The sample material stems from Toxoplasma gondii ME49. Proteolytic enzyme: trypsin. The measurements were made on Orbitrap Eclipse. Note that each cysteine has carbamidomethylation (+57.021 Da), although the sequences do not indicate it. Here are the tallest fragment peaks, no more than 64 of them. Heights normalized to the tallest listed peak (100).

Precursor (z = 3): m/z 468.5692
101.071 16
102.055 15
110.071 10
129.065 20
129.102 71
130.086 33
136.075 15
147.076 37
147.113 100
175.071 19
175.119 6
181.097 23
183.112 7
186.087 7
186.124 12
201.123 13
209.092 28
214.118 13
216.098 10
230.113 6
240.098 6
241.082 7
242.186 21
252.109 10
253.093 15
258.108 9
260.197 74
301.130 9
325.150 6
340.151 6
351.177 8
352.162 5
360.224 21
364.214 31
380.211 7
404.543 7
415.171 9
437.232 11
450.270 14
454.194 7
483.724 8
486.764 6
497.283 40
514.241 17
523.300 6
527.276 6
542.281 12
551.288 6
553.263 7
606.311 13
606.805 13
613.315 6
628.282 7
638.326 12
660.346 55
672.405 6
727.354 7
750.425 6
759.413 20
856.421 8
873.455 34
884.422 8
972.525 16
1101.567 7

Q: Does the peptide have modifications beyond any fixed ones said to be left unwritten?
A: Negative.

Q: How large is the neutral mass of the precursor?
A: The calculation (m/z − 1.00728) × 3 returns 1402.686 Da.

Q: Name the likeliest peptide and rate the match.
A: SSQEVNVYHNVK
Confidence: firm, 99%
Runners-up: n/a

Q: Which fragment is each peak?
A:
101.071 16 imm(Q)
102.055 15 imm(E)
110.071 10 imm(H)
129.065 20 unassigned
129.102 71 y1-H2O
130.086 33 y1-NH3
136.075 15 imm(Y)
147.076 37 a2
147.113 100 y1
175.071 19 b2
175.119 6 unassigned
181.097 23 unassigned
183.112 7 unassigned
186.087 7 unassigned
186.124 12 int VN-CO
201.123 13 unassigned
209.092 28 unassigned
214.118 13 int VN
216.098 10 int SQ
230.113 6 int QE-CO
240.098 6 int QE-H2O
241.082 7 unassigned
242.186 21 unassigned
252.109 10 int HN
253.093 15 unassigned
258.108 9 int QE
260.197 74 unassigned
301.130 9 int YH
325.150 6 unassigned
340.151 6 unassigned
351.177 8 int HNV
352.162 5 unassigned
360.224 21 y3
364.214 31 unassigned
380.211 7 y6(2+)
404.543 7 unassigned
415.171 9 int YHN
437.232 11 y7(2+)
450.270 14 unassigned
454.194 7 unassigned
483.724 8 unassigned
486.764 6 y8(2+)
497.283 40 y4
514.241 17 int NVYH
523.300 6 unassigned
527.276 6 unassigned
542.281 12 y9-H2O(2+)
551.288 6 y9(2+)
553.263 7 unassigned
606.311 13 y10-H2O(2+)
606.805 13 y10-NH3(2+)
613.315 6 unassigned
628.282 7 unassigned
638.326 12 unassigned
660.346 55 y5
672.405 6 unassigned
727.354 7 unassigned
750.425 6 unassigned
759.413 20 y6
856.421 8 unassigned
873.455 34 y7
884.422 8 unassigned
972.525 16 y8
1101.567 7 y9

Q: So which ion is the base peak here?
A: Peak m/z 147.113 -> y1: the last residue (K), charge 1+.

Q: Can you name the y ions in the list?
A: y1, y3, y4, y5, y6, y7, y8 and y9.

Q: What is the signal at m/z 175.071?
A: At m/z 175.071: b2, corresponding to the first 2 residues (SS), charge 1+.